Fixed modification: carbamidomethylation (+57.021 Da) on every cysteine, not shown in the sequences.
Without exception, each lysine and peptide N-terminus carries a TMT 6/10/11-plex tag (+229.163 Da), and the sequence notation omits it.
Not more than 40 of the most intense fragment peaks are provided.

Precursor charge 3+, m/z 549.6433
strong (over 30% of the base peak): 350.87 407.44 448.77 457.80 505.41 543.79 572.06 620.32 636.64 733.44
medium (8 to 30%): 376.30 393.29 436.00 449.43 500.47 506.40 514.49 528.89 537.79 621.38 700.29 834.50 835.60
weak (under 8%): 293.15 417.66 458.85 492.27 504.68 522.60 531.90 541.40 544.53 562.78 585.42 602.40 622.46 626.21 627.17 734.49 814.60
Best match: AFHDLTLDEK, probability 0.99
Mods: only the fixed ones; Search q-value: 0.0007; Organism: Mus musculus
Annotated peaks:
| m/z | ion |
|---|---|
| 293.15 | b3^2+ |
| 350.87 | b4^2+ |
| 376.30 | y1 |
| 407.44 | b5^2+ |
| 448.77 | b6-H2O^2+ |
| 457.80 | b6^2+ |
| 505.41 | y2 |
| 506.40 | y2 13C |
| 514.49 | b7^2+ |
| 531.90 | y7^2+ |
| 543.79 | parent-H2O^3+ |
| 562.78 | b8-H2O^2+ |
| 572.06 | b8^2+ |
| 585.42 | b3 |
| 602.40 | y3-H2O |
| 620.32 | y3 |
| 621.38 | y3 13C |
| 636.64 | b9^2+ |
| 700.29 | b4 |
| 733.44 | y4 |
| 734.49 | y4 13C |
| 834.50 | y5 |
| 835.60 | y5 13C |

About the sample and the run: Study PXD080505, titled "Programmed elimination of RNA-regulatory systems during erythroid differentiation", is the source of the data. Species listed for the study: Homo sapiens and Mus musculus. Sample conditions: material: sorted blood reticulocytes; method: TMT multiplexed, SPS-MS3 with FAIMS; fraction: BPRP fraction 04. Digested with trypsin. The fragmentation method was CID. Fragment masses are of low resolution, good to about 0.5 m/z.